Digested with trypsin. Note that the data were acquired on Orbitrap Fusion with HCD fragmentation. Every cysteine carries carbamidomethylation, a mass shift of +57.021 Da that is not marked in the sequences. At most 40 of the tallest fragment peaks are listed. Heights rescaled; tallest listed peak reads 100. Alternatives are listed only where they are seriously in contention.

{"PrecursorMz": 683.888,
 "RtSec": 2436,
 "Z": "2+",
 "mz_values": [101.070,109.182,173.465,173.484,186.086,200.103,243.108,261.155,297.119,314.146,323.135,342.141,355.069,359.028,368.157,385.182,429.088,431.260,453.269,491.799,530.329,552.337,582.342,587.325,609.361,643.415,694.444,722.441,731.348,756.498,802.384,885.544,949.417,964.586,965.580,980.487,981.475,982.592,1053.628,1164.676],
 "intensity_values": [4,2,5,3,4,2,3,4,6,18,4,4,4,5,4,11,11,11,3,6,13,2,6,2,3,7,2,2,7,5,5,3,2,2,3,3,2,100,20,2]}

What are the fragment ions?
y2 261.155; y4 431.260; y5 530.329; y6 643.415; y7 756.498; y8 885.544; y9 982.592; y9++ 491.799; y10 1053.628; b2 186.086; b3 314.146; b4 385.182; y9-H2O 964.586; y11-H2O++ 582.342; b3-NH3 297.119; b4-NH3 368.157; internal QA 200.103; internal NQ 243.108; internal PELI 453.269; internal PELIV 552.337; internal PELIVG 609.361; Imm-Q 101.070

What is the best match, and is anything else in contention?
ANQAPELIVGLNK (0.99)

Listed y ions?
y2, y4, y5, y6, y7, y8, y9 and y10.